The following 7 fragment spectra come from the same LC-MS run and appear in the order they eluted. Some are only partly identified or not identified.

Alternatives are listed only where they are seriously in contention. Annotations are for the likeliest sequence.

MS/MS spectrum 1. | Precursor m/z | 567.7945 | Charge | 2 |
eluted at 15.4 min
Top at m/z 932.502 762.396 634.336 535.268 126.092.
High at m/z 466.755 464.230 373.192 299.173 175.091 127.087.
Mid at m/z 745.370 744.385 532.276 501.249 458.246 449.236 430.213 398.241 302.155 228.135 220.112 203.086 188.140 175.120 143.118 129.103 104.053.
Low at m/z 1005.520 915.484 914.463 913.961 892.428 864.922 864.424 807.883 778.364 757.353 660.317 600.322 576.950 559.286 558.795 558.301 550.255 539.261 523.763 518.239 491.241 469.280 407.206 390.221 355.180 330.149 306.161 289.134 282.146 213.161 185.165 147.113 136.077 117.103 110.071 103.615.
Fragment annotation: y1 175.120, y2 306.161, y3 407.206, y4 464.230, y5 535.268, y6 634.336, y7 762.396, y8 932.502, y8++ 466.755, y9++ 532.276, b2 203.086, b3 373.192, b4 501.249, b5 600.322, y2-NH3 289.134, y5-NH3 518.239, y7-H2O 744.385, y7-NH3 745.370, y8-NH3 915.484, y8-NH3++ 458.246, y9-NH3++ 523.763, b3-H2O 355.180, a2 175.091, p-NH3++ 559.286, int. QV 228.135, int. K(ac)Q 299.173, int. MK(ac) 302.155, int. K(ac)QV 398.241, int. MK(ac)Q 430.213, int. K(ac)QVA 469.280, Imm-M 104.053, Imm-K(ac)-NH3 126.092, Imm-K(ac) 143.118
Sequence: AMK(ac)QVAGTMR
Probability correct: 99%
Alternative assignments: none in contention
Formula: C46H83N15O14S2
Calculated monoisotopic mass: 1133.5685 Da
Cleavages seen: 9 of 9
Protein: ATP synthase subunit alpha (atpA, Q72E02)
Precursor neutral mass: 1133.574 Da

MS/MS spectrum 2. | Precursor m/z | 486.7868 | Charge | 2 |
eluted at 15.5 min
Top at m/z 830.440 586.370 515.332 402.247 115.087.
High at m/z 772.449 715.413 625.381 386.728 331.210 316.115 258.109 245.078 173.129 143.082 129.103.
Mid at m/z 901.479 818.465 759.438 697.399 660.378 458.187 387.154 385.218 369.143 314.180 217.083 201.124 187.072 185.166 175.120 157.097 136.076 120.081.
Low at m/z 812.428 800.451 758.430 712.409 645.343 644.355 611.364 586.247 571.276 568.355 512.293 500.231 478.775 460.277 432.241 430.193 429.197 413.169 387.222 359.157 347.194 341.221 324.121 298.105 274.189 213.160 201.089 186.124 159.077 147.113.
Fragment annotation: y1 147.113, y3 341.221, y5 568.355, y6 625.381, y7 772.449, y7++ 386.728, b2 201.124, y1-H2O 129.103, a2 173.129, Imm-F 120.081
Sequence: SLFGARPPK
Probability correct: 65%
Alternative assignments: something else (confidence 35%)
Precursor neutral mass: 971.559 Da
Further peaks fit a co-eluting peptide: AADEALAGVR (2+, m/z 486.76): b2 143.082, y1 175.120, b3 258.109, y2 274.189, y3 331.210, b4 387.154, y4 402.247, b5 458.187, y5 515.332, b6 571.276, y6 586.370, y7 715.413, y8 830.440, y9 901.479

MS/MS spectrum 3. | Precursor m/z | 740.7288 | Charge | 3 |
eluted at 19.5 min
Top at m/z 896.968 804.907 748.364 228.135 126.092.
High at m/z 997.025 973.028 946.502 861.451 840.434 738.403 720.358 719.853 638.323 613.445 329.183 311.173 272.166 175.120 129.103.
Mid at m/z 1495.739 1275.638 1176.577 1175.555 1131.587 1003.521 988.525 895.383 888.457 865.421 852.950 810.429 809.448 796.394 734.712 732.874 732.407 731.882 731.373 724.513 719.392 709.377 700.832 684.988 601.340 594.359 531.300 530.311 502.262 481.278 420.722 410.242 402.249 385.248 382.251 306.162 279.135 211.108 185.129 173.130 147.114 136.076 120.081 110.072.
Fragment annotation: y1 175.120, y3 402.249, y4 530.311, y5 601.340, y6 738.403, y7 809.448, y8 946.502, y9 1003.521, y9++ 502.262, y10 1131.587, y12 1275.638, y12++ 638.323, y13++ 719.853, y14 1495.739, y14++ 748.364, y15++ 804.907, y16++ 861.451, y17++ 896.968, y19++ 997.025, b2 228.135, b3 329.183, b16++ 810.429, y15-NH3++ 796.394, y16-NH3++ 852.950, y17-NH3++ 888.457, y19-NH3++ 988.525, b2-NH3 211.108, b3-H2O 311.173, b4-H2O 410.242, b5-H2O 481.278, b6-H2O 594.359, int. AI 185.129, int. TVAI 385.248, Imm-H 110.072, Imm-K(ac)-NH3 126.092, Imm-Y 136.076, y13++ iso1 720.358
Sequence: GK(ac)TVAIIGYGSQGHAHAQNLR
Probability correct: 99%
Alternative assignments: none in contention
Formula: C96H154N32O29
Calculated monoisotopic mass: 2219.1559 Da
Cleavages seen: 17 of 20
Protein: Ketol-acid reductoisomerase (NADP(+)) (ilvC, Q72CA6)
Precursor neutral mass: 2219.165 Da

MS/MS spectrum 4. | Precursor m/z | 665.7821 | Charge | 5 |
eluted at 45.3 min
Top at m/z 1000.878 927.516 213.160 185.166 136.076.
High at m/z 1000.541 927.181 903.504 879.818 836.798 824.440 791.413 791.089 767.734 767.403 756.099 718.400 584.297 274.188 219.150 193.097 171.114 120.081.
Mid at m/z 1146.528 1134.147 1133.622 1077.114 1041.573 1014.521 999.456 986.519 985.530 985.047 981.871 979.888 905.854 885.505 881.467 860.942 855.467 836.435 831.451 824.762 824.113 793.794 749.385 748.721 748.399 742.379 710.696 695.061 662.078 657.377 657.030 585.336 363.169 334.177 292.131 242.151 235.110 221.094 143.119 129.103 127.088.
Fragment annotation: y10++ 585.336, y17++ 985.047, y17+++ 657.030, y18++ 1041.573, y19++ 1077.114, y19+++ 718.400, y20++ 1133.622, y20+++ 756.099, y21+++ 793.794, y22+++ 836.798, y23+++ 879.818, y24+++ 903.504, y25+++ 927.181, y27+++ 1000.541, b2 213.160, b27+++ 979.888, a2 185.166, int. GYA 292.131, int. IGY 334.177, int. GYAA 363.169, Imm-Y 136.076, y25+++ iso1 927.516, y27+++ iso1 1000.878
Sequence: IVIGYAAEEILALAEKEKVDLIIM(ox)GTHGRR
Probability correct: 90%
Alternative assignments: none in contention
Formula: C148H250N40O44S
Calculated monoisotopic mass: 3323.8275 Da
Cleavages seen: 13 of 29
Protein: Universal stress protein (DVU_1030, Q72D99)
Precursor neutral mass: 3323.874 Da

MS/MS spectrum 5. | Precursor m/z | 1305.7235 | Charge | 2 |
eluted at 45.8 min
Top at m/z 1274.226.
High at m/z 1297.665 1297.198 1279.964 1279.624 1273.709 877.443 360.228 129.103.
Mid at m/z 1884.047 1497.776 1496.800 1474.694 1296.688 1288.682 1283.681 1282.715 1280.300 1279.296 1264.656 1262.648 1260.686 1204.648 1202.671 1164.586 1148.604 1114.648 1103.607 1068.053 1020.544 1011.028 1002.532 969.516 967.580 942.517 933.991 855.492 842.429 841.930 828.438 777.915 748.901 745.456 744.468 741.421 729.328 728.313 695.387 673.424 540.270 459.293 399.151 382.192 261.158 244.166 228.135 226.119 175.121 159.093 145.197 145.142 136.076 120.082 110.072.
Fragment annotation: y2 261.158, y3 360.228, y4 459.293, y6 673.424, y7 744.468, y11 1114.648, b6 741.421, b8 967.580, b11 1282.715, b13 1496.800, b13++ 748.901, b15++ 841.930, b16++ 877.443, b17++ 933.991, b18++ 969.516, y1-H2O 129.103, y15-H2O++ 777.915, b11-H2O 1264.656, b19-H2O++ 1011.028, b20-NH3++ 1068.053, p-H2O++ 1296.688, p-NH3++ 1297.198, b15++ iso1 842.429
Sequence: M(ox)QRPLVIIAEDVDGEALATLVVNK
Probability correct: 90%
Alternative assignments: none in contention
Formula: C114H196N30O37S
Calculated monoisotopic mass: 2609.4098 Da
Cleavages seen: 11 of 23
Protein: Chaperonin GroEL (groEL, Q72AL6)
Precursor neutral mass: 2609.432 Da

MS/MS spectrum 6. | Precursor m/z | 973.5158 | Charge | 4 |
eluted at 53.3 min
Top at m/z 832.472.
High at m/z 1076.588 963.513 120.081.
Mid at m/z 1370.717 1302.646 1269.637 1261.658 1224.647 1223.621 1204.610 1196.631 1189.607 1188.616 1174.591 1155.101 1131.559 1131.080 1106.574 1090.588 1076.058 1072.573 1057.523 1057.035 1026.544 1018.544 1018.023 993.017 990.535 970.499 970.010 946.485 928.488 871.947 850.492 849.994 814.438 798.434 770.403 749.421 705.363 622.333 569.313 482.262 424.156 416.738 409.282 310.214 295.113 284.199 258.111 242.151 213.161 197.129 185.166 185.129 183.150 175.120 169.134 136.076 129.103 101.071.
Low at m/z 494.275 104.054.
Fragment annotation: y1 175.120, y4 494.275, y6 622.333, y8 832.472, y8++ 416.738, y9 963.513, y9++ 482.262, y10 1076.588, y11 1223.621, y12 1370.717, b2 213.161, b3 310.214, b4 409.282, y9-NH3 946.485, y21-NH3++ 1174.591, a2 185.166, int. PV-CO 169.134, int. PV 197.129, int. IQ 242.151, int. QE 258.111, int. FM(ox) 295.113, int. EFM(ox) 424.156, int. PLMNI 569.313, Imm-Q 101.071, Imm-M 104.054, Imm-F 120.081
Sequence: VLPVPLMNIINGGAHAPNNLDIQEFM(ox)IMPIGAATFR
Probability correct: 60%
Alternative assignments: VLPVPLM(ox)NIINGGAHAPNNLDIQEFMIMPIGAATFR (confidence 25%)
Too few site-determining ions to place the modification firmly.
Protein: Enolase (eno, Q72F92)
Precursor neutral mass: 3890.034 Da

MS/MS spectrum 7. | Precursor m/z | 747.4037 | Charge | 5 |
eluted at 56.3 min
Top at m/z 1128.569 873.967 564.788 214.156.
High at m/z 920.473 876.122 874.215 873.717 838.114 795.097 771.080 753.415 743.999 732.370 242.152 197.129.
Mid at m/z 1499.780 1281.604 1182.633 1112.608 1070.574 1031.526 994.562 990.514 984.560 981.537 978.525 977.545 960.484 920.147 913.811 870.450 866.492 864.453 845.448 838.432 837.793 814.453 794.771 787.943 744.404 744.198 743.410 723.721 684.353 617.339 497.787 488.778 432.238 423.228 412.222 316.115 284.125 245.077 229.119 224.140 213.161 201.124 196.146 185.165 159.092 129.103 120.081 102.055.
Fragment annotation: y5 617.339, y6 732.370, y7 845.448, y7++ 423.228, y8 960.484, y9 1031.526, y10 1128.569, y10++ 564.788, y19+++ 723.721, y21+++ 771.080, y22+++ 794.771, y24+++ 876.122, y25+++ 913.811, b2 242.152, b9 994.562, b9++ 497.787, y1-H2O 129.103, y22-H2O++ 1182.633, b2-H2O 224.140, b8-NH3 864.453, b8-H2O++ 432.238, b9-NH3 977.545, b9-H2O++ 488.778, a2 214.156, p-NH3^5 743.999, int. SL 201.124, int. ID 229.119, int. DE 245.077, int. PAD 284.125, int. DEA 316.115, int. PDKA 412.222, Imm-E 102.055, p-NH3^5 iso1 744.198, p-NH3^5 iso2 744.404
Sequence: QLPDKAIDLIDEAAALIRTEIDSLPADLDEANRK
Probability correct: 90%
Alternative assignments: none in contention
Formula: C161H270N44O57
Calculated monoisotopic mass: 3731.9581 Da
Cleavages seen: 12 of 33
Protein: Chaperone protein ClpB (clpB, Q72AW6)
Precursor neutral mass: 3731.982 Da

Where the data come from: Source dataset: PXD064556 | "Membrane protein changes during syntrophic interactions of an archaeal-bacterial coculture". Species in the dataset: Nitratidesulfovibrio vulgaris str. Hildenborough and Methanococcus maripaludis S2. Conditions of this sample: material: whole cells; medium: CCMA medium, anaerobic, 37 °C; time: stationary phase. The digesting enzyme was trypsin. How were the spectra acquired? On Orbitrap Exploris 480, using HCD.